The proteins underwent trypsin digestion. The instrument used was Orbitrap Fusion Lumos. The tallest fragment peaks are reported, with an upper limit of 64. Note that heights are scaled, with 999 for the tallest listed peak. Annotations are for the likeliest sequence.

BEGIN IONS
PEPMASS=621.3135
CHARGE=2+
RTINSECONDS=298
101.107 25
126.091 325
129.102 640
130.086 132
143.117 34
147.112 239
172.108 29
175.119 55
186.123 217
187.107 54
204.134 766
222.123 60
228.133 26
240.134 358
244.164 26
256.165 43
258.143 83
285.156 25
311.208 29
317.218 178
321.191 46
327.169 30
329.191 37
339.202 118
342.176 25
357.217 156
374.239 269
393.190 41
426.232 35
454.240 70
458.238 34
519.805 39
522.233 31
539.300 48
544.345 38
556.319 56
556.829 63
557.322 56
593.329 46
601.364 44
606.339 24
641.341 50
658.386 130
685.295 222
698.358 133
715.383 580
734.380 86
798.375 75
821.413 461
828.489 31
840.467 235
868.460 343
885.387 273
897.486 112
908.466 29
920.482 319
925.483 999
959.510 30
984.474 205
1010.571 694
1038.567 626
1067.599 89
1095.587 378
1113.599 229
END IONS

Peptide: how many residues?
Residue count: 10.

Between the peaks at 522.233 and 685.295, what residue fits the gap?
The residue mass of tyrosine (Y) is 163.063, which matches the gap of 163.062.

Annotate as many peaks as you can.
y1 +R 175.12; y3 +AM[Oxidation] 393.19; y4 +E 522.23; y5 +Y 685.30; y6 +I 798.38; y8 +VS 984.47; b2 +EK 258.14; b3 +V 357.22; b5 +SI 557.32; b8 +YEA 920.48; y3-CH4SO 329.19; y4-CH4SO 458.24; y6-CH4SO 734.38; y7-CH4SO 821.41; b2-H2O 240.13; b3-H2O 339.20; b4-H2O 426.23; immonium K 101.11

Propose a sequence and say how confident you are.
EKVSIYEAM[Oxidation]R (99%)